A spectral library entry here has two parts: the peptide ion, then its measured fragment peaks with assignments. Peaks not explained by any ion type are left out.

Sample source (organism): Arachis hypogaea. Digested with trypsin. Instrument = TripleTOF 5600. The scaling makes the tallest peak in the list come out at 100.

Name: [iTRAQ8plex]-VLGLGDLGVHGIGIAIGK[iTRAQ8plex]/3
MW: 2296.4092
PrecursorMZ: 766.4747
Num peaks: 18
110.069 77 imm(H)
305.215 35 whole tag
376.282 18 a1
404.277 100 b1
451.321 43 y1
508.335 39 y2
517.364 35 b2
574.397 16 b3
621.430 15 y3
661.884 18 b11^2
687.464 17 b4
859.532 21 b6
1029.610 33 b8
1032.673 27 y8
1100.693 17 a9
1128.708 40 b9
1169.735 16 y9
1265.745 27 b10
Confidence in the match: 99%

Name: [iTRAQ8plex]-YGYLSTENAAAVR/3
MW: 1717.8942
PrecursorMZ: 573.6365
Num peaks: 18
136.075 100 imm(Y)
158.092 12 y1-17
175.116 21 y1
257.161 10 y2-17
274.184 6 y2
305.210 24 whole tag
345.223 13 y3
416.263 23 y4
440.275 8 a1
468.276 35 b1
525.292 60 b2
601.346 32 y6
660.377 17 a3
688.355 54 b3
730.388 10 y7
801.438 11 b4
831.428 12 y8
918.459 19 y9
Confidence in the match: 99%

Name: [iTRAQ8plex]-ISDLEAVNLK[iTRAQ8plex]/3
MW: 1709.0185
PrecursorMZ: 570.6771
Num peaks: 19
102.054 11 imm(E)
243.135 9 int(LE)
305.211 24 whole tag
390.298 5 a1
418.291 56 b1
445.193 6 int(SDLE)
451.315 75 y1
487.315 5 b2-18
505.325 14 b2
564.400 22 y2
620.351 100 b3
678.446 20 y3
733.441 34 b4
760.481 5 y4-17
777.523 6 y4
844.486 6 b5-18
862.479 30 b5
933.526 18 b6
1032.585 5 b7
Confidence in the match: 99%